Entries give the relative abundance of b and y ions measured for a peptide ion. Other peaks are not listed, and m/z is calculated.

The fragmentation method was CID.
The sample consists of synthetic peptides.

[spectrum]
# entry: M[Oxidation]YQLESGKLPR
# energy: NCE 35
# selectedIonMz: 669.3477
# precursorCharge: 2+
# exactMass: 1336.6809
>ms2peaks
272.172	57 = y2
311.106	29 = b2
385.256	57 = y3
439.165	50 = b3
513.351	7 = y4
514.298	21 = y9 2+
552.249	21 = b4
570.372	43 = y5
595.830	14 = y10 2+
657.404	93 = y6
681.291	7 = b5
768.323	14 = b6
786.447	93 = y7
899.531	100 = y8
953.440	14 = b8
1027.589	36 = y9
1066.524	36 = b9

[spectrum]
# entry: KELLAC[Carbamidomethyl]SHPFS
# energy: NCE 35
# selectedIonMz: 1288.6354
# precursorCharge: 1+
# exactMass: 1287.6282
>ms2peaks
555.350	2 = b5
715.381	4 = b6
734.293	5 = y6
802.413	5 = b7
805.330	6 = y7
918.414	3 = y8
939.472	100 = b8
1031.498	9 = y9
1036.524	4 = b9
1160.541	6 = y10
1183.593	36 = b10

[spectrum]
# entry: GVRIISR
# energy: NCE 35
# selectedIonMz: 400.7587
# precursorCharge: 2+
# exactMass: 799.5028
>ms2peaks
157.097	8 = b2
175.119	16 = y1
244.663	6 = y4 2+
262.151	10 = y2
270.187	1 = b5 2+
313.198	15 = b3
322.714	6 = y5 2+
372.248	100 = y6 2+
375.235	20 = y3
426.282	5 = b4
488.319	37 = y4
539.366	22 = b5
626.398	15 = b6
644.420	12 = y5

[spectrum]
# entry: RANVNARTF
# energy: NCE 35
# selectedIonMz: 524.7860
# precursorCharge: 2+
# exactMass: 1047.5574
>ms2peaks
166.086	10 = y1
228.146	3 = b2
267.134	23 = y2
313.672	7 = b6 2+
342.188	10 = b3
391.723	100 = b7 2+
411.217	13 = y7 2+
423.235	3 = y3
441.257	17 = b4
442.246	73 = b8 2+
494.272	23 = y4
555.300	30 = b5
608.315	13 = y5
626.337	30 = b6
707.383	10 = y6
821.426	20 = y7
892.464	27 = y8

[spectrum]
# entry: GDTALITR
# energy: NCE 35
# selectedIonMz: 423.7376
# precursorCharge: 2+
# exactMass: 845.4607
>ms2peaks
175.119	20 = y1
274.103	20 = b3
276.167	50 = y2
337.713	30 = y6 2+
345.140	40 = b4
389.251	90 = y3
395.227	30 = y7 2+
458.225	60 = b5
502.335	100 = y4
571.309	50 = b6
573.372	20 = y5
672.356	10 = b7
674.420	20 = y6